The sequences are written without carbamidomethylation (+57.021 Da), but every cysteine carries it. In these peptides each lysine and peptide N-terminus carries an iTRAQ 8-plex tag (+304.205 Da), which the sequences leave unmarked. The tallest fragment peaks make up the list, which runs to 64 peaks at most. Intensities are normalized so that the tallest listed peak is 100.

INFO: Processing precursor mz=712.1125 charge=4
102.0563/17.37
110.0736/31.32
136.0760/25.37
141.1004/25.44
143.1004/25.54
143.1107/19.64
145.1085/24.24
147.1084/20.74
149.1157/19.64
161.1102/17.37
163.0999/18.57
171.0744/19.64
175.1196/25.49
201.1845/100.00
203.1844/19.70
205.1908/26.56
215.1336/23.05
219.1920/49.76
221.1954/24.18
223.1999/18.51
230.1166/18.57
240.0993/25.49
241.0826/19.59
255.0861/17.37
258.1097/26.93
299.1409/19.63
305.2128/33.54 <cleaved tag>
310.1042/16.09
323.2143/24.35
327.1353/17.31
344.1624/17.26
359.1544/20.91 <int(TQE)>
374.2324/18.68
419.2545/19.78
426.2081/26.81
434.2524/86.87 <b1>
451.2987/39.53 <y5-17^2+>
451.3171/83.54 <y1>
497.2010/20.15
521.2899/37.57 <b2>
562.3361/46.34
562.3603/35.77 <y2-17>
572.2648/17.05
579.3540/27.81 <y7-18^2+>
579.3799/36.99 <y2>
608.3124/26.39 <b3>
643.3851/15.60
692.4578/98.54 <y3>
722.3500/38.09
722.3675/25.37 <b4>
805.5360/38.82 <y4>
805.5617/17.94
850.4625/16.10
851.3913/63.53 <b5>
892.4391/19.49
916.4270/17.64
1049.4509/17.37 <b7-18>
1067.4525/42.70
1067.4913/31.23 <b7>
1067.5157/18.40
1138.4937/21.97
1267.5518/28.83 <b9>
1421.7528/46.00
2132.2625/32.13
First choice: ESSNETDAEQSSTQEILLQK
Certainty: 99%
Matched intensity: 38%
Bond coverage: 11 of 19
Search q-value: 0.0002

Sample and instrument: Organism(s): Arachis hypogaea. Proteomic identification and quantitation of peanut shells under different treatment conditions. Samples were iTRAQ-labelled, pooled into two multiplexed sets, and each set was separated into high-pH reversed-phase fractions analysed by LC-MS/MS. Recorded for this sample: run type: fraction series; material: shell; extract: high-pH reversed-phase peptide fraction; itraq channels: mixed treatment conditions. Protein digestion was performed with trypsin. Instrument = TripleTOF 5600.